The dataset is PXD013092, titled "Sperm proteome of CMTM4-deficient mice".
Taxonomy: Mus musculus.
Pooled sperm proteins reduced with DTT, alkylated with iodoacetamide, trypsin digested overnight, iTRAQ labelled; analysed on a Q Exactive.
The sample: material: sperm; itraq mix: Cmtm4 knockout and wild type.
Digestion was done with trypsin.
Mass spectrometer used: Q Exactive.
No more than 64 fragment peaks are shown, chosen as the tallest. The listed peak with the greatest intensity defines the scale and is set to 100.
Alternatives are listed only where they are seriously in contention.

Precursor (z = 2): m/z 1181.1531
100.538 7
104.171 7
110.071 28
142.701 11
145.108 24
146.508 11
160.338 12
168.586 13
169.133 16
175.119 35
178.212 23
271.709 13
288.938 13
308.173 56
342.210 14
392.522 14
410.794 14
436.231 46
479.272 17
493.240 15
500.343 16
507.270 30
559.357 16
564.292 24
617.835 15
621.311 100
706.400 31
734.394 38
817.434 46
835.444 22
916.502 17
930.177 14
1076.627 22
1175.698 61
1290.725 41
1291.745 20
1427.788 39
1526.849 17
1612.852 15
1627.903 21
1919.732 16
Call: (itraq4)-YQAGGLTVHDVTTTLTSLLAR (prob. 99%)
Calculated monoisotopic mass: 2360.2822 Da
Error: +4.0 ppm
Matched intensity: 74%
Bond coverage: 13 of 20
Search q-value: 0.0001
Protein match: Epiplakin (Eppk1, Q8R0W0)
Order not shown by the fragments: T12-T16, S17-A20
What each peak is:
y1: 175.119
y5: 559.357
y10: 1076.627
y11: 1175.698
y12: 1290.725
y13: 1427.788
y14: 1526.849
y15: 1627.903
b1: 308.173
b2: 436.231
b3: 507.270
b4: 564.292
b5: 621.311
b6: 734.394
b7: 835.444
y3-NH3: 342.210
b7-H2O: 817.434
b8-H2O: 916.502
a3: 479.272
a6: 706.400
immonium H: 110.071
tag ion: 145.108